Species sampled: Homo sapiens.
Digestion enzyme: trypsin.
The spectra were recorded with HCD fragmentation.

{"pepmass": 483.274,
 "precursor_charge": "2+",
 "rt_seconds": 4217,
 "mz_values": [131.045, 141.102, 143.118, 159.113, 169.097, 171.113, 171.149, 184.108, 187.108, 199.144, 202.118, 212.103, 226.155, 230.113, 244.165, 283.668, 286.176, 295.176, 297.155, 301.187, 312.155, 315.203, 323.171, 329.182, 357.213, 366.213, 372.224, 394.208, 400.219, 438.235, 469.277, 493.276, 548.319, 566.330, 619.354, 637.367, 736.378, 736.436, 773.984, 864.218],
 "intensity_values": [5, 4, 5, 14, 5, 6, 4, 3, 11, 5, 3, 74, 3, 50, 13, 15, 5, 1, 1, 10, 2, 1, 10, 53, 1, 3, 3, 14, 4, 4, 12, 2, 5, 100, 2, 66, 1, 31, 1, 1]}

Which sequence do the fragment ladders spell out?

With m/z 483.274 and charge 2+, the precursor has a neutral mass of 964.533 Da.

Start at 19.018 (water plus a proton) and follow the y series from the C-terminus:
y2 244.165: +225.147 = perhaps K + P (order unknown)
y3 315.203: +71.038 = A
y4 372.224: +57.021 = G
y5 469.277: +97.053 = P
y6 566.330: +97.053 = P
y7 637.367: +71.037 = A
y8 736.436: +99.069 = V
From: last y ion; to: whole peptide (MH+); difference: 229.10 = perhaps Q + T (order unknown)

Beginning at a proton (1.007), read the b ions from the N-terminus:
b1 131.045: +130.038 = S with the terminal +43.01
b2 230.113: +99.068 = V
b3 329.182: +99.069 = V
b4 400.219: +71.037 = A

Putting the steps together: (carb)-SVVAPPGA[gap 225.147]. This is not a full sequence.

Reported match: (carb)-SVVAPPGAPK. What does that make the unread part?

PK weighs 225.148, for the gap of 225.147.
Whole peptide: calculated 964.534 Da, measured 964.533.

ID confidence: very strong, 99%
Peaks accounted for:
566.330 y6
212.103 b2-H2O
637.367 y7
329.182 b3
230.113 b2
736.436 y8
283.668 y6²⁺
244.165 y2
469.277 y5
323.171 internal APPG
301.187 a3
171.113 internal VA
199.144 internal VV
131.045 b1
169.097 internal AP
143.118 internal VA-CO
400.219 b4
141.102 internal AP-CO
171.149 internal VV-CO
202.118 a2
226.155 y2-H2O
372.224 y4
315.203 y3